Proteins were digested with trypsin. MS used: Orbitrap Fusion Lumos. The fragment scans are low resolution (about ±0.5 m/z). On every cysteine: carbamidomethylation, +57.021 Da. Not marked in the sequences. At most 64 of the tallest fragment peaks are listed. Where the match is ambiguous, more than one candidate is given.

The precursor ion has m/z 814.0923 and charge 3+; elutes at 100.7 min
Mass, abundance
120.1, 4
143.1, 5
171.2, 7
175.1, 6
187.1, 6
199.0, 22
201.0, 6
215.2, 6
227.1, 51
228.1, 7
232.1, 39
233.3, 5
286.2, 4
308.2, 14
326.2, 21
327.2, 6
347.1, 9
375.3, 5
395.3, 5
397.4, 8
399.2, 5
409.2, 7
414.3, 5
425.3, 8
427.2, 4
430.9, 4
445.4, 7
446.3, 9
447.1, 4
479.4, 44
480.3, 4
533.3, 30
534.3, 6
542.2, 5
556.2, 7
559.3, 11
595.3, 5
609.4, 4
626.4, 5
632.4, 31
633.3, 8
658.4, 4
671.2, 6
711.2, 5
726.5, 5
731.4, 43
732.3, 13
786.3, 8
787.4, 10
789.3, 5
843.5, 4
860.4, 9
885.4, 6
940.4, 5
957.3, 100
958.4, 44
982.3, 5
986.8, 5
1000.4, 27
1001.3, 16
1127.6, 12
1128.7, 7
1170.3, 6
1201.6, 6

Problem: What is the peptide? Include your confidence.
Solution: ISPPLTFDDVDIGLPEVVSVDGR (0.99)

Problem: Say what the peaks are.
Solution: 957.3 y_9; 958.4 y_9 13C; 479.4 y_9²⁺; 731.4 y_7; 232.1 y_2; 632.4 y_6; 533.3 y_5; 732.3 y_7 13C; 1127.6 y_11; 860.4 y_8; 446.3 y_4; 347.1 y_3; 633.3 y_6 13C; 1128.7 y_11 13C; 175.1 y_1; 201.0 b_2; 534.3 y_5 13C; 940.4 y_9-NH3; 395.3 b_4; 430.9 y_8²⁺; 120.1 imm(F); 609.4 b_6

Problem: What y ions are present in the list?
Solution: y1, y2, y3, y4, y5, y6, y7, y8, y9 and y11.

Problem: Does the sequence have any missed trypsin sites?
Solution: No missed cleavages.

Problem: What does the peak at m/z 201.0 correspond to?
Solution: m/z 201.0 is b_2: the first 2 residues (IS), charge 1+.

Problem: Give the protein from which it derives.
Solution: Virion structural protein (SPN3US_0138, G5DEN1), residues 19 to 41.